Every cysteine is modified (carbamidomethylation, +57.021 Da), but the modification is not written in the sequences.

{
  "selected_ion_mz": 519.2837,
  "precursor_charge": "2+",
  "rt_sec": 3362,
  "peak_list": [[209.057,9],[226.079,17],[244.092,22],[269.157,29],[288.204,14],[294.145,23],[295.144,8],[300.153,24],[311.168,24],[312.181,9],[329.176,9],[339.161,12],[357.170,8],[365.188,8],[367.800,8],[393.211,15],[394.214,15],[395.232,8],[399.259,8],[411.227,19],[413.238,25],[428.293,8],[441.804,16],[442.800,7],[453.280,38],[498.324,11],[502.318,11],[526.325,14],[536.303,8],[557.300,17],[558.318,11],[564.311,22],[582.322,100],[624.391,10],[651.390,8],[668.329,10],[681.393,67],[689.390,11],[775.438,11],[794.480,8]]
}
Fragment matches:
y(2)	269.16
y(4)	453.28
y(5)	582.32
y(6)	681.39
y(7)	794.48
b(2)	244.09
b(3)	357.17
y(5)-H2O	564.31
b(2)-H2O	226.08
b(3)-H2O	339.16
a(3)	329.18
int VEA	300.15
int IVEA	413.24
Interpretation: ENIVEAIIH
Reliability: 0.99
Modifications: none | Calculated mass: 1036.5553 Da | Matched intensity: 54% | Bond coverage: 5 of 8 | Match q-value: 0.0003 | Protein match: Importin-7 (IPO7, O95373) | Protein positions: 93-101 | Precursor neutral mass: 1036.553 Da | Peptide ends: one end was not made by the enzyme

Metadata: The sample was prepared from Homo sapiens. Experimental condition: strain: FreeStyle 293-F; material: cells; treatment: vehicle (DMSO); time: 10 min. Enzyme: trypsin.